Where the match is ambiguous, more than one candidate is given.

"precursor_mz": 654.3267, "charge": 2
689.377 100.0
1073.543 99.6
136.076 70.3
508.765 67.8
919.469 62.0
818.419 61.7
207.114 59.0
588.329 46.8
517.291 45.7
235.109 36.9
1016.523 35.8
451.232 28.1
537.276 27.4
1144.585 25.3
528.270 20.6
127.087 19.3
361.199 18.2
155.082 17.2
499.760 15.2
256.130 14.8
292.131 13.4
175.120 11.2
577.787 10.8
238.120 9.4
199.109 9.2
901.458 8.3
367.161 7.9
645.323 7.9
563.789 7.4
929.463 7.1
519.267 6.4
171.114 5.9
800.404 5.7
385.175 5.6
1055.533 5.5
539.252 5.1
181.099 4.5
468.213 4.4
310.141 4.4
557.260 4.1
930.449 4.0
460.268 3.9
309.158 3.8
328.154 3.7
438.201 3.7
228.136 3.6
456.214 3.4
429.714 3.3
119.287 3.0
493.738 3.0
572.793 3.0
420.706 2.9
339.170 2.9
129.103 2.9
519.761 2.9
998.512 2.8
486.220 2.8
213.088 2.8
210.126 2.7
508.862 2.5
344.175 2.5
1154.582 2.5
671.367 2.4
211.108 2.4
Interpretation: YAGPTETAGVWR
Confidence in the match: 99%
Mods: none
Elemental formula: C59H86N16O18
Theoretical neutral mass: 1306.6306 Da
Mass error: +6.3 ppm
Backbone bonds with an ion: 11 of 11
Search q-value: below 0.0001
From protein: VCBS repeat-containing protein (C3Y92_03105, A0A4P6HGS3)
Residues: 193-204
Neutral mass: 1306.639 Da
Fragment assignments:
127.09 internal GP-CO
136.08 Y immonium
155.08 internal GP
171.11 internal PT-CO
175.12 y(1)
181.10 internal PT-H2O
199.11 internal PT
207.11 a(2)
228.14 internal AGV
235.11 b(2)
238.12 internal GPT-H2O
256.13 internal GPT
292.13 b(3)
310.14 internal PTE-H2O
328.15 internal PTE
344.18 y(2)-NH3
361.20 y(2)
385.18 internal GPTE
451.23 y(8)-H2O^2+
460.27 y(3)
499.76 y(9)-H2O^2+
508.77 y(9)^2+
517.29 y(4)
528.27 y(10)-H2O^2+
537.28 y(10)^2+
557.26 internal PTETAG
563.79 y(11)-H2O^2+
572.79 y(11)^2+
588.33 y(5)
645.32 parent-H2O^2+
671.37 y(6)-H2O
689.38 y(6)
800.40 y(7)-H2O
818.42 y(7)
901.46 y(8)-H2O
919.47 y(8)
998.51 y(9)-H2O
1016.52 y(9)
1055.53 y(10)-H2O
1073.54 y(10)
1144.59 y(11)

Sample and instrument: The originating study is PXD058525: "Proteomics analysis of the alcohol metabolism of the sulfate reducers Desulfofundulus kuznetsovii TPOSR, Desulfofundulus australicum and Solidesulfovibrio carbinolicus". Conditions of this sample: material: cells; genotype: wild type; treatment: electron donor: ethanol; dose: 20 mM; medium: sulfate basal medium with cobalt and vitamin B12; time: mid-exponential phase. Peptides were produced with trypsin as the protease. MS2 spectra: HCD, acquired on Orbitrap Exploris 480.